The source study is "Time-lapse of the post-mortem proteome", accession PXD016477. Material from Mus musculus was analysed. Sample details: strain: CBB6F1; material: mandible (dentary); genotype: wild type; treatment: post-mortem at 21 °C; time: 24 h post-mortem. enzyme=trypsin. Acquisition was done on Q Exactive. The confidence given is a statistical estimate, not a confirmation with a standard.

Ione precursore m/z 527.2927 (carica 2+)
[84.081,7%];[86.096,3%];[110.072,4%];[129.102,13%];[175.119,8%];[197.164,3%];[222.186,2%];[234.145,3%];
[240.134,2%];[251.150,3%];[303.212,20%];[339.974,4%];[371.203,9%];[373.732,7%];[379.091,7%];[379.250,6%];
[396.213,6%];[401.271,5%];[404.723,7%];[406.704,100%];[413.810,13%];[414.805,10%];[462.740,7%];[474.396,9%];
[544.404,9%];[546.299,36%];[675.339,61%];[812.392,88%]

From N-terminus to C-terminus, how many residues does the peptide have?
Number of residues: 8.

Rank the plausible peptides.
KIHENEKR [near certain, 98%]

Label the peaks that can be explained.
175.119	y1
303.212	y2
546.299	y4
675.339	y5
812.392	y6
406.704	y6^2+
379.250	b3
251.150	int(IH)
84.081	K-NH3 immonium
86.096	L/I immonium
110.072	H immonium

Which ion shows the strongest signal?
That peak, m/z 406.704, is y6^2+: the last 6 residues (HENEKR), charge 2+.

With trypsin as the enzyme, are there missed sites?
Missed cleavages: 2; C-terminal to K1 and K7.

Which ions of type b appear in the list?
b3.